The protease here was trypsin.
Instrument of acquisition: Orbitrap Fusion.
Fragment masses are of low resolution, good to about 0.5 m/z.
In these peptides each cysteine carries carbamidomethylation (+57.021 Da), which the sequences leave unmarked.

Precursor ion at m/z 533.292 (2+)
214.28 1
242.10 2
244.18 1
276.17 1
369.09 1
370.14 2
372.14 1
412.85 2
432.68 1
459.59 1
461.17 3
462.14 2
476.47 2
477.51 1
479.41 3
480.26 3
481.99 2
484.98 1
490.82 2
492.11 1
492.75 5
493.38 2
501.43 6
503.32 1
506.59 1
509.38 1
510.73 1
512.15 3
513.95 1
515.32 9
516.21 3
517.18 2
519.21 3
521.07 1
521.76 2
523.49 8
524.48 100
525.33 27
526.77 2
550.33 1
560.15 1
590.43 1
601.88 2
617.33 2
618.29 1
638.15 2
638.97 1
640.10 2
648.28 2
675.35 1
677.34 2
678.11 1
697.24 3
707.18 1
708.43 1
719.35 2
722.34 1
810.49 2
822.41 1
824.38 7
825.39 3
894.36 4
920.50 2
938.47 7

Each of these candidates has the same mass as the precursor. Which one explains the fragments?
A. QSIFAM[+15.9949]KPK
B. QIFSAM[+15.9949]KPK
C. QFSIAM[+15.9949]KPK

Which one? B, QIFSAM[+15.9949]KPK. Matched b and y ions: 7 for A, 10 for B and 7 for C.

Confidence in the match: 99%
Annotation: 824.38: y7 | 242.10: b2 | 524.48: precursor-H2O++ | 825.39: y7 iso1